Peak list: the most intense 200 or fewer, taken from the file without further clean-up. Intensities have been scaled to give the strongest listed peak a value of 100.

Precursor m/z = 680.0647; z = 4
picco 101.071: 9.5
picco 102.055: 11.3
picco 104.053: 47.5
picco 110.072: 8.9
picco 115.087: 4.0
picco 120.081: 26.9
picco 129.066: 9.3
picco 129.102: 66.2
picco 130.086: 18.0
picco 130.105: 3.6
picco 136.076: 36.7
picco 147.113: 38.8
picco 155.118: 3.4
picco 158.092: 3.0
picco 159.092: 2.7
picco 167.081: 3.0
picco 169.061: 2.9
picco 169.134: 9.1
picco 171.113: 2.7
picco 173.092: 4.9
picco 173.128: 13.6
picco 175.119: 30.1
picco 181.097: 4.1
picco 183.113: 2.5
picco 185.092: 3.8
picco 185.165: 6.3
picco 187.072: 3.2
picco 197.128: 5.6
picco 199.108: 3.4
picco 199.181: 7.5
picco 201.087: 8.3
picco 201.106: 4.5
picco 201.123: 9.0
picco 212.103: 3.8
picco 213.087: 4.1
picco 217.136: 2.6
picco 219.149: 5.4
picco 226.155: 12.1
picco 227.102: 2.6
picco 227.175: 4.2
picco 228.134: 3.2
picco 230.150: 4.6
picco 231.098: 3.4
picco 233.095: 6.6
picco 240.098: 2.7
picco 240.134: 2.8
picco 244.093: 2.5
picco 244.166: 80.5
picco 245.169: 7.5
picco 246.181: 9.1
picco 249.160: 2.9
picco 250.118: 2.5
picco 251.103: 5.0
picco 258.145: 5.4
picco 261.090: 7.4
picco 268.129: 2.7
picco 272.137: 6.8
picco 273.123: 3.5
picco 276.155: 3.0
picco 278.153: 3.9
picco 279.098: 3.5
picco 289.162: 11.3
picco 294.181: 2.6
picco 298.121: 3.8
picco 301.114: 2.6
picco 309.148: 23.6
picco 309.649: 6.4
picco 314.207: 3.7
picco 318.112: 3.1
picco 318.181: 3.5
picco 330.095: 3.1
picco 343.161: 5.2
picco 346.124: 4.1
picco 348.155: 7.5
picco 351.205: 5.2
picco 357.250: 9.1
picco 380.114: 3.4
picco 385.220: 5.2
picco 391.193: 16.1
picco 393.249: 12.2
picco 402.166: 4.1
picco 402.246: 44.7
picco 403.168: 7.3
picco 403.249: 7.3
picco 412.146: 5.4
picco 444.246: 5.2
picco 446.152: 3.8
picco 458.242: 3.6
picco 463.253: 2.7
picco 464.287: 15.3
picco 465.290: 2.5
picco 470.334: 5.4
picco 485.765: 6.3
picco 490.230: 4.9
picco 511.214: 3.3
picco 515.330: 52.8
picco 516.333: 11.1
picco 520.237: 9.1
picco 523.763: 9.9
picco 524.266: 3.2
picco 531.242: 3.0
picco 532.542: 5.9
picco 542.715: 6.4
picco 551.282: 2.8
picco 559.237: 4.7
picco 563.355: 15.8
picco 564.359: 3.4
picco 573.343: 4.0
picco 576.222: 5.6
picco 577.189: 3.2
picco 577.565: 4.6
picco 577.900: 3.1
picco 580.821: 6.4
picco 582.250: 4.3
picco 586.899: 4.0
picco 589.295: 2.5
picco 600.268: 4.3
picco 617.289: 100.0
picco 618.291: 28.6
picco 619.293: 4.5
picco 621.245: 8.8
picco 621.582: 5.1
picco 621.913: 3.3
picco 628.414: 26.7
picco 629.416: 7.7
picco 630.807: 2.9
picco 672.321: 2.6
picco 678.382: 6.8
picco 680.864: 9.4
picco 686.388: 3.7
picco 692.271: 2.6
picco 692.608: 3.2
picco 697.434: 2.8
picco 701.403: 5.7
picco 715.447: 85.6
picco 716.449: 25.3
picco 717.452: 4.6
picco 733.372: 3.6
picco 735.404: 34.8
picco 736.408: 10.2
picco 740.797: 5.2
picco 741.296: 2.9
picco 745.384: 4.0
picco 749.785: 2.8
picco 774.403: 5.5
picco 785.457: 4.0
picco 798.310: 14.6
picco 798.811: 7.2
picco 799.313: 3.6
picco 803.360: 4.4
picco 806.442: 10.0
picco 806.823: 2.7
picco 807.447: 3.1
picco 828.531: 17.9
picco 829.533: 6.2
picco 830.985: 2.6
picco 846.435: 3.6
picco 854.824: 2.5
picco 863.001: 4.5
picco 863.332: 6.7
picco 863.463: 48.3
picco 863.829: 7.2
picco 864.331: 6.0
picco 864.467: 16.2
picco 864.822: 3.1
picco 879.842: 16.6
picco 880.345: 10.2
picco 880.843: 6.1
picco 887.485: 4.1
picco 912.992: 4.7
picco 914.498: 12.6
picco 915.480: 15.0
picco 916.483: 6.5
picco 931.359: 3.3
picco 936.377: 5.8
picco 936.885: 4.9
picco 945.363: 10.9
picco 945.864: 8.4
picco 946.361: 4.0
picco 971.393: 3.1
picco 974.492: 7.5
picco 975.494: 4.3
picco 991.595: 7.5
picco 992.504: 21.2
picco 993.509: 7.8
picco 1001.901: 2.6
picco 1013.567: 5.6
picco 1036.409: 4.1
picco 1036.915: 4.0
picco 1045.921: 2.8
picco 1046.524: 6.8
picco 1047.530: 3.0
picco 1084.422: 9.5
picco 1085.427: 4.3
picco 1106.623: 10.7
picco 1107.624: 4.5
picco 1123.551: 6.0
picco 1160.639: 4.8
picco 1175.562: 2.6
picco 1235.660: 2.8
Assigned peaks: 175.12: y1, 289.16: y2, 402.25: y3, 515.33: y4, 628.41: y5, 715.45: y6, 828.53: y7, 991.60: y8, 1106.62: y9, 1235.66: y10, 576.22: b15(3+), 945.36: b16(2+), 1001.90: b17(2+), 158.09: y1-17, 272.14: y2-17, 385.22: y3-17, 697.43: y6-18, 854.82: b15-18(2+), 1036.41: b18-18(2+), 314.21: int LSL, 346.12: int ESE, 102.06: imm. E, 104.05: imm. M, 136.08: imm. Y, 403.25: y3 iso1, 516.33: y4 iso1, 629.42: y5 iso1, 716.45: y6 iso1, 717.45: y6 iso2, 829.53: y7 iso1, 945.86: b16(2+) iso1, 946.36: b16(2+) iso2, 1036.92: b18-18(2+) iso1, 1107.62: y9 iso1
Top hit: CCTKPESERM(ox)PCTEDYLSLILNR, 75% / CCTKP(ox)ESERMPCTEDYLSLILNR, 5% / CCTKPESERMP(ox)CTEDYLSLILNR, 5%
Same sequence; the site is what is uncertain.
From protein: Albumin (ALB, P02769)
Protein positions: 460-482
Observed mass: 2716.230 Da

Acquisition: Species listed for the study: Homo sapiens and Mycobacterium tuberculosis H37Rv. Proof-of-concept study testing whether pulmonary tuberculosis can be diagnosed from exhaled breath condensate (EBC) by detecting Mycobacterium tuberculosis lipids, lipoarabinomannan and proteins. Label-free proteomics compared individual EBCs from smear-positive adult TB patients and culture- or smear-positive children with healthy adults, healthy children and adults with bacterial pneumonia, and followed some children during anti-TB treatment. Recorded for this sample: material: exhaled breath condensate; extract: total protein, trypsin digest. Cleaved with trypsin. Instrument | Q Exactive HF-X.